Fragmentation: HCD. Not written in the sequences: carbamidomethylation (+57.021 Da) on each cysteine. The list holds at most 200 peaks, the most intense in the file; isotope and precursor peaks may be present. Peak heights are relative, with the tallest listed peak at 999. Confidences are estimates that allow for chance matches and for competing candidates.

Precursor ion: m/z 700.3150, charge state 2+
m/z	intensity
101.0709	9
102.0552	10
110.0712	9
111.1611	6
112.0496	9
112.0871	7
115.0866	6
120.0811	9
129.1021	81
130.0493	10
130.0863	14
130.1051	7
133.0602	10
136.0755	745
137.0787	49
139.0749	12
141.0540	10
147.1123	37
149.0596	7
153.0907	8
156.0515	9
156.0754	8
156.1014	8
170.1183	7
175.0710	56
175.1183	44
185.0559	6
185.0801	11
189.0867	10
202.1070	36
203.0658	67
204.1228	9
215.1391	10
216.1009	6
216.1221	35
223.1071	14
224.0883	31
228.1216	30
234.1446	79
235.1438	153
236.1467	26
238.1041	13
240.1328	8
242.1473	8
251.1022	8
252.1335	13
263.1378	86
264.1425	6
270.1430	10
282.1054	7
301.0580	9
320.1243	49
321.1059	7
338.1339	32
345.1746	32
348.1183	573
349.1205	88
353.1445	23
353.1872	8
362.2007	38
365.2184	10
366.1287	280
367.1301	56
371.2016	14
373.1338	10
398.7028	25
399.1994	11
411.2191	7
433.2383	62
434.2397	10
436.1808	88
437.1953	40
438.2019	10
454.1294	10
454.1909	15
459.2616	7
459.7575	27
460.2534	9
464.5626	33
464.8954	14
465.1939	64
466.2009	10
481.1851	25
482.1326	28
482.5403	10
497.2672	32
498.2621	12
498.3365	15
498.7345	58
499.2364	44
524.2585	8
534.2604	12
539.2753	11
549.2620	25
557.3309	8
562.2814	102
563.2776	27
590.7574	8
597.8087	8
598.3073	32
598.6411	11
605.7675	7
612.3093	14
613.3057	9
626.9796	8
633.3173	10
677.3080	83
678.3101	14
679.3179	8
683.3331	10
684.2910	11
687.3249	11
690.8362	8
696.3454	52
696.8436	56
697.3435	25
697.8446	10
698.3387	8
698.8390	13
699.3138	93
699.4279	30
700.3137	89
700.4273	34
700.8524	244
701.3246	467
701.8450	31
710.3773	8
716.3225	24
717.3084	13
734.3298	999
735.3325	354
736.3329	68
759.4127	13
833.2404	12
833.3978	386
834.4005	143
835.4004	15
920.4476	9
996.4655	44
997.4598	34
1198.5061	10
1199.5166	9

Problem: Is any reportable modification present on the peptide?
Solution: No, none to report.

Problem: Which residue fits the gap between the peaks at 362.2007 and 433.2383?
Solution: Here the gap is 71.0376, a match for alanine (A) with its residue mass of 71.0371.

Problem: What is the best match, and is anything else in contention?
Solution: KDCYVGDEAQSK (90%)

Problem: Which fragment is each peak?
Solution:
101.0709: imm Q
102.0552: imm E
129.1021: y1-H2O
130.0863: y1-NH3
130.1051: y1-H2O M+1
136.0755: imm Y
137.0787: imm Y M+1
147.1123: y1
234.1446: y2
235.1438: int(YV-CO)
236.1467: int(YV-CO) M+1
263.1378: int(YV)
264.1425: int(YV) M+1
345.1746: y3-NH3
362.2007: y3
373.1338: int(GDEA)
433.2383: y4
434.2397: y4 M+1
498.7345: y9 2+
499.2364: y9 2+ M+1
562.2814: y5
677.3080: y6
678.3101: y6 M+1
679.3179: y6 M+2
700.3137: precursor 2+
716.3225: y7-H2O
717.3084: y7-NH3
734.3298: y7
735.3325: y7 M+1
736.3329: y7 M+2
833.3978: y8
834.4005: y8 M+1
835.4004: y8 M+2
996.4655: y9
997.4598: y9 M+1

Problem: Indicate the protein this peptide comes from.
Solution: Beta-actin-like protein 2 (ACTBL2, Q562R1), residues 51 to 62.